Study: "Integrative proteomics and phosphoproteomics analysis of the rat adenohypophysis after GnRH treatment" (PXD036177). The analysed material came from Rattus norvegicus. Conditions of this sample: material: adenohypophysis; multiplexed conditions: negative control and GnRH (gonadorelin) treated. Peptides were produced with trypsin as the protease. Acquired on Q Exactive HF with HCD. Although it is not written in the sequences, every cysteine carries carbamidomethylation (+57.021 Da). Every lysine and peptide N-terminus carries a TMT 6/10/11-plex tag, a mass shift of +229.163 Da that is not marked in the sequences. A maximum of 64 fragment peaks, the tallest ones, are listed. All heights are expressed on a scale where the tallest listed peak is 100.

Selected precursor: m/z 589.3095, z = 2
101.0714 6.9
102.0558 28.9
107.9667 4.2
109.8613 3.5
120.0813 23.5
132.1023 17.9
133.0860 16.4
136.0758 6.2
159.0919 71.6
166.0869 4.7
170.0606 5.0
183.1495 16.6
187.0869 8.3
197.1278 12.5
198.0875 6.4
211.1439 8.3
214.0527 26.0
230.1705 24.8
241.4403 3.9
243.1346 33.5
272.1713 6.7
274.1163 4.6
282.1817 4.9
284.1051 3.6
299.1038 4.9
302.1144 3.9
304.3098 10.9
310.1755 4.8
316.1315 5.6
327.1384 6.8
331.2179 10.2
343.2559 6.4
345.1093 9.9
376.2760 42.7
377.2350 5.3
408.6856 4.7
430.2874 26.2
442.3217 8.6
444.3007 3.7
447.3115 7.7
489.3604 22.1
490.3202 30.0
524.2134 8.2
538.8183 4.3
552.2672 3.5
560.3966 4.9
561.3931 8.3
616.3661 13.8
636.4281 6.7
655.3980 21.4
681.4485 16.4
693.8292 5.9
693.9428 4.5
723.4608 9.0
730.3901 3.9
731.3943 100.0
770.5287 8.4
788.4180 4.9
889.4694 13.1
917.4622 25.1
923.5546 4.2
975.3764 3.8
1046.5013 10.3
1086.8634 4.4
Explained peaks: 132.1023 y1+ +L | 331.2179 b1+ +T | 430.2874 b2+ +V | 616.3661 b3+ +W | 731.3943 b4+ +D | 917.4622 b5+ +W | 243.1346 y2-H2O+ | 102.0558 imm. E | 159.0919 imm. W | 230.1705 cleaved tag
Hits:
* TVWDWEL | 98%
Elemental formula: C54[13C]4H81N10[15N]O15
Monoisotopic mass: 1176.6018 Da
Bonds covered: 6 of 6
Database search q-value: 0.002
Protein match: Endoplasmin (Hsp90b1, Q66HD0)
Protein positions: 329-335
Precursor neutral mass: 1176.604 Da
Cleavage: one end was not made by the enzyme
Order not fixed by the main ion series: none